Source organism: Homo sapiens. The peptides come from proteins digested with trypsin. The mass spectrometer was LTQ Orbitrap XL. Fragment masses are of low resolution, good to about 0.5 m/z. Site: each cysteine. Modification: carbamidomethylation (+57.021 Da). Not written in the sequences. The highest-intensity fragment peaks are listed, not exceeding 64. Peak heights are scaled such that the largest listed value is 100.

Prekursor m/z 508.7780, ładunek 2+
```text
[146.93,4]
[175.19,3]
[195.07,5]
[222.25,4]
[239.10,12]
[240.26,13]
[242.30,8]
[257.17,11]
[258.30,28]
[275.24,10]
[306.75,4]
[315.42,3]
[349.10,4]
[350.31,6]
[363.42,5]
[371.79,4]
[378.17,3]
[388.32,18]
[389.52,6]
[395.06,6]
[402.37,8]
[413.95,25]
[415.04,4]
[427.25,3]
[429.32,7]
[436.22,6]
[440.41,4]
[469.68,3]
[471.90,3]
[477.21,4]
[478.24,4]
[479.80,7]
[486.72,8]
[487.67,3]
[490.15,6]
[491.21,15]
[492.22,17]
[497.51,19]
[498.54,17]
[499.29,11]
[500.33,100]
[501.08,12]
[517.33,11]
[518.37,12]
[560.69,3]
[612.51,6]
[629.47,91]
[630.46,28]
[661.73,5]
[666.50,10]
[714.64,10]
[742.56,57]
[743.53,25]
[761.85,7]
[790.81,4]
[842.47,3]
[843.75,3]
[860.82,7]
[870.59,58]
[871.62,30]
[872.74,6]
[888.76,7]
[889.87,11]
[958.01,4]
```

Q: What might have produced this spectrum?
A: RTGNAEIQK (99%)

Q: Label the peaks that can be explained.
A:
b6 629.47
b8 870.59
b7 742.56
b8 isotope 871.62
b6 isotope 630.46
b2 258.30
b7 isotope 743.53
y3 388.32
b2-H2O 240.26
y4 517.33
y2-H2O 257.17
y2 275.24
b4 429.32
b6-NH3 612.51

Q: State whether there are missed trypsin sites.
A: 1 (after R1).